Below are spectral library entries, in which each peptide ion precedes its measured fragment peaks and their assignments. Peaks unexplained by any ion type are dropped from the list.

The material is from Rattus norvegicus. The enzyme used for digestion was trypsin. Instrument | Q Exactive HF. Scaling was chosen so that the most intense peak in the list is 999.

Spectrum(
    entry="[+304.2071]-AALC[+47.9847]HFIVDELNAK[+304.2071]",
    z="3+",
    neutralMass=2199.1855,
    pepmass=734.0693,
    mz_array=[110.071,120.081,289.060,305.215,348.257,376.252,436.128,447.289,451.320,498.251,522.357,560.373,619.374,636.401,711.366,749.485,820.431,848.425,878.527,976.531,993.555,1080.583,1092.623,1108.578,1322.674],
    intensity_array=[480,312,72,116,70,371,61,343,443,96,349,543,70,515,130,213,127,999,115,57,239,619,209,208,75],
    annotation=["immonium H","immonium F","internal C[+47.9847]H","tag ion","a1","b1","internal C[+47.9847]HF","b2","y1","b6++","y2","b3","y3-NH3","y3","b4","y4","a5","b5","y5","y6-NH3","y6","a7","y7","b7","b9"]
)
ID confidence: 90%

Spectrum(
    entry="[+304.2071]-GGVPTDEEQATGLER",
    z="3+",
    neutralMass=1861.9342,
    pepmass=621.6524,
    mz_array=[171.113,175.119,181.097,199.108,217.082,245.077,296.124,304.161,305.214,314.135,417.248,419.257,443.177,474.267,490.331,518.326,572.220,575.315,646.352,716.427,756.400,757.383,774.410,831.453,885.442,903.453,960.496,1014.485,1032.495,1089.538,1147.522,1248.570],
    intensity_array=[57,141,36,38,33,50,97,40,55,126,40,268,76,165,327,999,45,276,360,88,70,111,286,169,43,156,75,45,85,60,101,68],
    annotation=["internal GL","y1","internal PT-H2O","internal PT","internal TD","internal DE","internal PTD-H2O","y2","tag ion","internal PTD","y3","b2","internal PTDE","y4","a3","b3","internal PTDEE","y5","y6","b5","y7-H2O","y7-NH3","y7","b6","y8-H2O","y8","b7","y9-H2O","y9","b8","y10","y11"]
)
ID confidence: 99%

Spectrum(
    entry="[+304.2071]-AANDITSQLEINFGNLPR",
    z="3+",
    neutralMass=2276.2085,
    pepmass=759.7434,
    mz_array=[120.081,171.076,175.119,189.087,197.128,215.139,216.098,243.134,255.145,272.172,317.146,376.252,385.256,447.289,499.299,556.320,561.332,676.359,703.389,761.448,789.443,800.405,817.431,872.479,890.490,930.515,959.512,977.522,1042.536,1059.558,1087.569,1105.581,1172.642,1218.666,1283.676,1300.702,1387.734,1488.781],
    intensity_array=[36,39,42,34,31,35,74,40,64,172,41,91,39,73,32,133,98,999,145,60,457,45,370,127,454,349,134,65,48,482,62,85,270,69,58,67,87,66],
    annotation=["immonium F","internal TS-H2O","y1","internal TS","internal IT-H2O","internal IT","internal SQ","internal LE","y2-NH3","y2","internal TSQ","b1","y3","b2","y4","y5","b3","b4","y6","a5","b5","y7-NH3","y7","b6-H2O","b6","y8","b7-H2O","b7","y9-NH3","y9","b8-H2O","b8","y10","b9","y11-NH3","y11","y12","y13"]
)
ID confidence: 99%

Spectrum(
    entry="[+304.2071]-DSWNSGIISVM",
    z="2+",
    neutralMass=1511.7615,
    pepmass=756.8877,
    mz_array=[150.058,159.113,187.108,201.123,249.127,305.215,420.242,507.274,693.353,807.396,876.417,894.428,933.438,934.424,951.450,1036.539,1064.534,1246.639],
    intensity_array=[69,137,83,58,55,108,65,96,193,232,193,152,135,59,999,136,330,90],
    annotation=["y1","internal SV-CO","internal SV","internal IS","y2","tag ion","b1","b2","b3","b4","b5-H2O","b5","b6-H2O","b6-NH3","b6","a7","b7","b9-H2O"]
)
ID confidence: 99%

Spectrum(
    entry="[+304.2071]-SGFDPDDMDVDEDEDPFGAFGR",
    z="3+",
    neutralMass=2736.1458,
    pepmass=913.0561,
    mz_array=[120.081,175.119,213.087,232.140,245.077,302.150,328.114,360.104,379.209,392.247,443.141,449.268,450.246,507.268,568.342,574.181,596.336,654.337,711.364,734.362,751.389,866.415,923.443,995.459,1038.470,1110.486,1169.511,1239.529,1266.528,1284.539,1354.555,1383.607,1453.624,1568.650],
    intensity_array=[60,58,69,106,63,43,233,49,157,48,47,47,44,128,44,160,156,62,986,40,999,109,104,107,304,131,56,97,39,222,234,38,46,39],
    annotation=["immonium F","y1","internal DP","y2","internal DE","internal PFG","internal DPD","internal DED","y3","b1","internal DPDD","b2","y4","y5","a3","internal PDDMD","b3","y6","b4","y7-NH3","y7","y8","b6","y9","b7","y10","b8","y11","b9-H2O","b9","y12","b10","y13","y14"]
)
ID confidence: 99%